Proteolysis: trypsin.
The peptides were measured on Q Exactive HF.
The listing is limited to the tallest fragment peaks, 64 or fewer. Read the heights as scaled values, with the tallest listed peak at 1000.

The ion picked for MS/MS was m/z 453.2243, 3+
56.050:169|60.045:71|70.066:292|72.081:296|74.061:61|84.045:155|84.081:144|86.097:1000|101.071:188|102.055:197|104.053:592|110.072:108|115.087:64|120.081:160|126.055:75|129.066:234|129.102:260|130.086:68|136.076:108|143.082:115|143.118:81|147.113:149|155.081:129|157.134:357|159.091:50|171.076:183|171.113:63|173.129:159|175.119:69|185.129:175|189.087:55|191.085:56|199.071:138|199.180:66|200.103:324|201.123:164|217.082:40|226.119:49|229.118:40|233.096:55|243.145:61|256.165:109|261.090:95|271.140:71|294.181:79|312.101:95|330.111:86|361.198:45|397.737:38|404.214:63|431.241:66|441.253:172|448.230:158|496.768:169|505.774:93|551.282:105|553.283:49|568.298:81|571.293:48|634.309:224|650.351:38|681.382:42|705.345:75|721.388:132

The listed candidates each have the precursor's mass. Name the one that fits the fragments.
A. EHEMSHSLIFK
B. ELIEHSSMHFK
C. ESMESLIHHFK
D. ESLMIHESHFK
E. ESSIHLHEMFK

C; ESMESLIHHFK. b and y ions matched in the spectrum: 3 for A, 4 for B, 11 for C, 6 for D and 5 for E.

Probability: 99%
Peak identities:
60.045  S immonium
74.061  y1++
84.045  E-H2O immonium
84.081  K-NH3 immonium
86.097  L/I immonium
102.055  a1
104.053  M immonium
110.072  H immonium
120.081  F immonium
129.102  y1-H2O
130.086  y1-NH3
147.113  y1
189.087  a2
199.071  b2-H2O
217.082  b2
294.181  y2
330.111  b3-H2O
397.737  y6++
431.241  y3
441.253  y7++
496.768  y8-H2O++
505.774  y8++
568.298  y4
571.293  y9++
681.382  y5